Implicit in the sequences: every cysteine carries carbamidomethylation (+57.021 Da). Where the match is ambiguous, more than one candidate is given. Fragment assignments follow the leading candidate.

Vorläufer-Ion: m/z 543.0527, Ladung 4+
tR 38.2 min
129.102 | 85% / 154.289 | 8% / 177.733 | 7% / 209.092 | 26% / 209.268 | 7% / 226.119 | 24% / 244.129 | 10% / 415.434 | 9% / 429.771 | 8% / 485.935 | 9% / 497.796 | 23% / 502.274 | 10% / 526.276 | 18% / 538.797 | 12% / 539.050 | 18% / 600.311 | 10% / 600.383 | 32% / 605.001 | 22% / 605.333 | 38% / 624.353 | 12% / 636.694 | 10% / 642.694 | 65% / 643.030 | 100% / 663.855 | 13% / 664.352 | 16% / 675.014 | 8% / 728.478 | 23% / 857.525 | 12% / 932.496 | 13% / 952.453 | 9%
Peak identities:
y5+	600.383
y6+ +K	728.478
y7+ +E	857.525
y8++ +H	497.796
y16+++	642.694
b2+ +DK	244.129
b2-H2O+	226.119
b16-H2O++	932.496
prec-NH3++++	538.797
prec-NH3++++ M+1	539.050
y16+++ M+1	643.030
Best match: DKGYDRVNVKHEKALQRI
Confidence: 90%
Mods: none | Theoretical neutral mass: 2168.1814 Da | Precursor mass error: +0.1 ppm | Matched intensity: 51% | Backbone bonds with an ion: 5 of 17 | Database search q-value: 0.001 | Protein match: Eukaryotic translation initiation factor 3 subunit D (LOC113492047, A0A7E5VA16) | Neutral mass: 2168.182 Da | Order taken from the database: D1-K2, G3-K10, A14-I18

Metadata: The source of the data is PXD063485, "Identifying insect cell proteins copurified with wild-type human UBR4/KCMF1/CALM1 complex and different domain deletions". The sample under study is from Trichoplusia ni. Experimental condition: strain: High Five cells; material: purified recombinant human UBR4/KCMF1/CALM1 complex with copurified insect proteins; extract: HisTrap affinity and size-exclusion purification. Digestion protease: Asp-N. These are HCD spectra acquired on Orbitrap Exploris 480.